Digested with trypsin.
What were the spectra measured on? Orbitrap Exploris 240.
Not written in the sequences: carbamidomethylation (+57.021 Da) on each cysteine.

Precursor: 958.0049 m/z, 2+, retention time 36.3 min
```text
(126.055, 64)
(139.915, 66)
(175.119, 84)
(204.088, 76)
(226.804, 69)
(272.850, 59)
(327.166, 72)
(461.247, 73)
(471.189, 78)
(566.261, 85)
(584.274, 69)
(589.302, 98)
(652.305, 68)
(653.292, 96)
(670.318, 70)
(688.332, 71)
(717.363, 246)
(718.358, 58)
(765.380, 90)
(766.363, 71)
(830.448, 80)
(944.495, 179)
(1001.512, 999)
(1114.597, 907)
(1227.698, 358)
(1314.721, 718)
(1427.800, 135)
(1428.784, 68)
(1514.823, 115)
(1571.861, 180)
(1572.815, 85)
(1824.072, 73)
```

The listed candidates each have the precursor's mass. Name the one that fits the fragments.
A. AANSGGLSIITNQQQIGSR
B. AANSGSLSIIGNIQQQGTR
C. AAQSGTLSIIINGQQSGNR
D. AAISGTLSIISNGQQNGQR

Pick B, AANSGSLSIIGNIQQQGTR. Ion matches (b and y): 3 for A, 14 for B, 1 for C and 2 for D.

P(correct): 0.99
Fragment annotation:
ion	m/z
y9	1001.512
y10	1114.597
y12	1314.721
y11	1227.698
y6	717.363
y15	1571.861
y8	944.495
y13	1427.800
y14	1514.823
y5	589.302
y1	175.119
y7	830.448
b6-NH3	471.189
y4	461.247
b8	688.332
b8-H2O	670.318
b7-NH3	584.274